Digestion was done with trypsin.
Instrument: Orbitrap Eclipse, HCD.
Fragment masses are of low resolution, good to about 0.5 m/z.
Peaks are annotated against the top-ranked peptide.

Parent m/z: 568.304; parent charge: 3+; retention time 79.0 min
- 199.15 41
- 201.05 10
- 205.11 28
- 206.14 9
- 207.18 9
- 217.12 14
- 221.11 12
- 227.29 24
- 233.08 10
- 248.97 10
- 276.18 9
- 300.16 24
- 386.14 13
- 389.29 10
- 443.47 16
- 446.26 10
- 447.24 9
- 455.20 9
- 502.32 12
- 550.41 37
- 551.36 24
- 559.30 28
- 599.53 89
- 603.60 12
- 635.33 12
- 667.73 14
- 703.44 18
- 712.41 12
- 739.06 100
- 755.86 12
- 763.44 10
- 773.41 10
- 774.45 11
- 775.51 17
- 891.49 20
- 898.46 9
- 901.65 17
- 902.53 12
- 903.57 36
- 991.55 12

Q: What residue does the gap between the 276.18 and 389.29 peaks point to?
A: The distance between the peaks is 113.11, which fits the residue mass of leucine or isoleucine (L/I), 113.08.

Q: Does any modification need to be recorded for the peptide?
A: Yes - carbamidomethylation on C6.

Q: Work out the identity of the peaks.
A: 276.18 (y2 +TR), 389.29 (y3 +L), 502.32 (y4 +L), 599.53 (y5 +P), 712.41 (y6 +L), 898.46 (y8 +GE), 667.73 (y11^2+ +FQC[+57.0215]), 991.55 (b8)

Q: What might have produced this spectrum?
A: {"LQQFQC[+57.0215]GELPLLTR": "99%"}

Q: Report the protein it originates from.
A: CST complex subunit CTC1 (Ctc1, Q5SUQ9), residues 1171 to 1184.

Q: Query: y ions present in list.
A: y2, y3, y4, y5, y6, y8 and y11.

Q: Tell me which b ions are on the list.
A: b8.